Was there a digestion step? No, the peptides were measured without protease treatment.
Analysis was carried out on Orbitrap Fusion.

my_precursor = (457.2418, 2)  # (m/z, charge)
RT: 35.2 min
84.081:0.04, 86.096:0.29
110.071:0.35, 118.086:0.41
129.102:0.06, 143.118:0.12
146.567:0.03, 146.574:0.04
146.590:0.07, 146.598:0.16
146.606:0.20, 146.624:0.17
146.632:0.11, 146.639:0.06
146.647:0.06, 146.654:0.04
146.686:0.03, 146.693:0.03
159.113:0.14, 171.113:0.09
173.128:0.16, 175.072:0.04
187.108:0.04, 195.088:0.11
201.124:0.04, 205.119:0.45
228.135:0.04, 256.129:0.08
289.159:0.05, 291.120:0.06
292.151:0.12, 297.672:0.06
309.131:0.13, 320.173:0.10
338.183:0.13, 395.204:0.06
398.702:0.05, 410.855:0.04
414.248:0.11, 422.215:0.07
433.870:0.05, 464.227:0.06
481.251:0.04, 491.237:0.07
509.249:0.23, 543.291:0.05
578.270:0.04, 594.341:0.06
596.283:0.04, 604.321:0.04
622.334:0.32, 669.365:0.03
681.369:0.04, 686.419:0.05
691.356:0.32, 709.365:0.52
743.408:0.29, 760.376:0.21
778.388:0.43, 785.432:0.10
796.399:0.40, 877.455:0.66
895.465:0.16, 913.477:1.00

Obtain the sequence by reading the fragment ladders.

Neutral precursor mass: 912.469 Da, from m/z 457.2418 at charge 2+.

y series, read from the C-terminus, starting from water plus a proton (19.018):
y1 118.086: +99.068 = V
y2 205.119: +87.033 = S
y3 292.151: +87.032 = S
Final y -> MH+: 621.33 = an unassigned stretch

Beginning at a proton (1.007), read the b ions from the N-terminus:
b2 201.124: +200.117 = a gap that fits L/I + S, or T + V (order open)
b3 338.183: +137.059 = H
b4 395.204: +57.021 = G
b5 509.249: +114.045 = N
b6 622.334: +113.085 = L/I
b7 709.365: +87.031 = S
b8 796.399: +87.034 = S
Step from the final b ion to the whole peptide (MH+ - H2O): 99.07 = V

What the steps support is {200.117}HGNLSSV; they leave the rest open. L = Leu or Ile.

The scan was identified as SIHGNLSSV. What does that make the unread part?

200.117 = SI (calculated 200.116)
The whole peptide comes to 912.466 Da, against 912.469 measured.

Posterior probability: 99%
Fragment assignments:
- 913.477: parent
- 709.365: b7
- 205.119: y2
- 778.388: b8-H2O
- 118.086: y1
- 796.399: b8
- 110.071: immonium H
- 691.356: b7-H2O
- 622.334: b6
- 86.096: immonium L/I
- 509.249: b5
- 173.128: a2
- 338.183: b3
- 309.131: int. HGN
- 292.151: y3
- 195.088: int. HG
- 320.173: b3-H2O
- 491.237: b5-H2O
- 422.215: int. IHGN
- 395.204: b4
- 594.341: a6
- 398.702: b8++
- 175.072: int. SS
- 228.135: int. NL
- 187.108: y2-H2O
- 604.321: b6-H2O
- 481.251: a5
- 681.369: a7
- 201.124: b2